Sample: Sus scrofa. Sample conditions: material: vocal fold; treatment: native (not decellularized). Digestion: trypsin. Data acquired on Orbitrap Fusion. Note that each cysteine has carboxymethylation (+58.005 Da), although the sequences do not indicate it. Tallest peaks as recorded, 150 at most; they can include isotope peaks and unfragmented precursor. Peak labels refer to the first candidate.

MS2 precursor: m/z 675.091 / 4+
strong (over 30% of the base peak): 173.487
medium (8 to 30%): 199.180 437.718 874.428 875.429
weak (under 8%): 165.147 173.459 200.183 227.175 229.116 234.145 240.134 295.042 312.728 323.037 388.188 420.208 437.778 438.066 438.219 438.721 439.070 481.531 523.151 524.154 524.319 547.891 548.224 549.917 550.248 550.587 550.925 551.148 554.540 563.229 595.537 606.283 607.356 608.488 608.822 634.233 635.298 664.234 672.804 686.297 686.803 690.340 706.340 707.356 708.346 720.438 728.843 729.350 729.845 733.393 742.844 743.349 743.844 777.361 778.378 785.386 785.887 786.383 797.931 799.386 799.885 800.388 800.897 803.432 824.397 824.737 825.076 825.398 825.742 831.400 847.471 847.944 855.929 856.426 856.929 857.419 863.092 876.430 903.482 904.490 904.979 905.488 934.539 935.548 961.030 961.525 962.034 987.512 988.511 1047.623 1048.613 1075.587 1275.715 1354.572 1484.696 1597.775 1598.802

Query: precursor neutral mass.
The value is 2696.335 Da, the product of (m/z − 1.00728) and 4.

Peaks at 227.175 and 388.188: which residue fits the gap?
The gap amounts to 161.013; the matching residue is cysteine (C) with carboxymethylation at residue mass 161.015.

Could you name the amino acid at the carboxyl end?
It is lysine (K).

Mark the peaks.
y2 234.145
y4 420.208
y6 635.298
y7 706.340
y9 874.428
y9^2+ 437.718
y10 987.512
y17^2+ 904.490
y18^2+ 961.030
y22^3+ 824.397
b2 227.175
b3 388.188
b5 664.234
b13 1597.775
b13^2+ 799.386
b14^2+ 855.929
y9-H2O 856.426
a2 199.180
int PAA 240.134
int CCD 438.066
int ICCD 551.148
a2 M+1 200.183
y9^2+ M+1 438.219
y9^2+ M+2 438.721
int CCD M+1 439.070
y22^3+ M+1 824.737
y22^3+ M+2 825.076
y9 M+1 875.429
y9 M+2 876.430
y18^2+ M+1 961.525
y18^2+ M+2 962.034
y10 M+1 988.511

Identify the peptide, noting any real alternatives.
LICCDILDVLDKHLIPAANTGESK [99%]

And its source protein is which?
14-3-3 protein epsilon (CRK, A0A8D0U348), residues 276 to 299 (other genes whose proteins hold it: 5).

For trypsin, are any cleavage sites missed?
missed=1; after K12.